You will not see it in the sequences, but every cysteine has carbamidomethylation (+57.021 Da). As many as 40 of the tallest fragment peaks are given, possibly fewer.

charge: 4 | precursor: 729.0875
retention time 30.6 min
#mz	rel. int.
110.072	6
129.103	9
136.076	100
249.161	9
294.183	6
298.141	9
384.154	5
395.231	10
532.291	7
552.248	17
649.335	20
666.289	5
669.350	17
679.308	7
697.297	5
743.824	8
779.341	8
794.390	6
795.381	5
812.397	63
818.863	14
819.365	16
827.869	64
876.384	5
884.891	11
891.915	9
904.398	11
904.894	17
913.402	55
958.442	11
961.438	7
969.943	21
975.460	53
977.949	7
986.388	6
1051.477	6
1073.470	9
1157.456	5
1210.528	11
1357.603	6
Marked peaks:
* 136.076 = imm. Y
* 827.869 = y14²⁺
* 812.397 = b7
* 913.402 = y16²⁺
* 975.460 = b8
* 969.943 = y17²⁺
* 649.335 = b6
* 552.248 = y14³⁺
* 904.894 = y16-NH3²⁺
* 669.350 = y5
* 819.365 = y14-H2O²⁺ isotope
* 818.863 = y14-H2O²⁺
* 958.442 = y8
* 904.398 = y16-H2O²⁺
* 884.891 = y15²⁺
* 1210.528 = y10
* 395.231 = y3
* 298.141 = int PAE
* 129.103 = y1-H2O
* 1073.470 = y9
* 743.824 = y12²⁺
* 779.341 = y13²⁺
* 961.438 = y17-NH3²⁺
* 532.291 = y4
* 679.308 = y11²⁺
* 1357.603 = y11
* 1051.477 = y18²⁺
* 110.072 = imm. H
* 294.183 = y2
* 794.390 = b7-H2O
* 384.154 = int YGY
* 697.297 = int PAEFHD
* 876.384 = y15-NH3²⁺
Peptide: KQATYGYYLGNPAEFHDSSDHHTFK
Match probability: 99%
Other contenders: none
Molecular formula: C132H181N35O41
Calculated mass: 2912.3154 Da
Mass error: +1.9 ppm
Explained intensity: 93%
Bond coverage: 16 of 24
From protein: Reticulocalbin-1 (RCN1, Q15293)
Protein positions: 141-165
Precursor neutral mass: 2912.321 Da

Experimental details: organism=Homo sapiens. Precursor fragmentation: HCD.